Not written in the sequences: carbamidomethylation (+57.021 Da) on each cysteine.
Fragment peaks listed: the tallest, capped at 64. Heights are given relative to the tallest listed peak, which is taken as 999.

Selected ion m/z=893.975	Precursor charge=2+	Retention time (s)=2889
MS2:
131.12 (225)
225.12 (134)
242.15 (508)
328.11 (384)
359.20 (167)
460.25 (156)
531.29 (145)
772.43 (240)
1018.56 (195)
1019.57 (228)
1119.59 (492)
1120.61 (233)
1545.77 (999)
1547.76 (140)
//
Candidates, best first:
1. LQPDDVTFVQLATPSR: probable
Chemical formula: C79H127N21O26; Theoretical neutral mass: 1785.9261 Da; Matched intensity: 86%; Protein: Trehalose-6-phosphate synthase (RAM_44490, A0A9R0P710); Species: Amycolatopsis mediterranei; Order taken from the database: L1-Q2, P3-V6, F8-V9, Q10-L11, P14-R16
Ion assignments:
- b(2)-NH3, 225.12
- b(2), 242.15
- int(PDD), 328.11
- y(3), 359.20
- y(4), 460.25
- y(5), 531.29
- y(7), 772.43
- y(9), 1018.56
- y(9)+i, 1019.57
- y(10), 1119.59
- y(14), 1545.77

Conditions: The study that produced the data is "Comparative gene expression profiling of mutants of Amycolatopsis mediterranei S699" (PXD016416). Sample from Amycolatopsis mediterranei S699. Experimental condition: material: cells. Digestion enzyme: trypsin. Instrument of acquisition: Q Exactive.